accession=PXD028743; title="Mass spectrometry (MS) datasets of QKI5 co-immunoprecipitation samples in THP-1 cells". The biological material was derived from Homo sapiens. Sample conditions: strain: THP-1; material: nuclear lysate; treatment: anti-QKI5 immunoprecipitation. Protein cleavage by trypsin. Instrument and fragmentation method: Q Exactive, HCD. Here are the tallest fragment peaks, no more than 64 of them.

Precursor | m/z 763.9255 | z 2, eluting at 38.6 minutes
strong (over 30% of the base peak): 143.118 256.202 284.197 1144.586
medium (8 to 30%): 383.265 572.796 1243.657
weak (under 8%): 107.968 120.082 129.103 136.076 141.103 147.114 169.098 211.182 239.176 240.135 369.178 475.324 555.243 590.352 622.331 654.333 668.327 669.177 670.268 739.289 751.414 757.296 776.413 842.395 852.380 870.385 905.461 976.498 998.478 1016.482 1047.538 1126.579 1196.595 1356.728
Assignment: [Carbamidomethyl]-LLVPAAEGEDSLKK, probability 85%
Formula: C67H115N17O23 | Calculated mass: 1525.8352 Da | Error: +0.8 ppm | Backbone bonds with an ion: 10 of 13 | Order not shown by the fragments: G8-E9, S11-K13
Fragment annotation:
147.11: y1
475.32: y4
590.35: y5
776.41: y7
905.46: y8
976.50: y9
1047.54: y10
1144.59: y11
572.80: y11++
1243.66: y12
622.33: y12++
1356.73: y13
284.20: b2
383.27: b3
129.10: y1-H2O
1126.58: y11-H2O
143.12: a1
256.20: a2
141.10: internal PA-CO
169.10: internal PA
240.14: internal PAA
369.18: internal PAAE
555.24: internal PAAEGE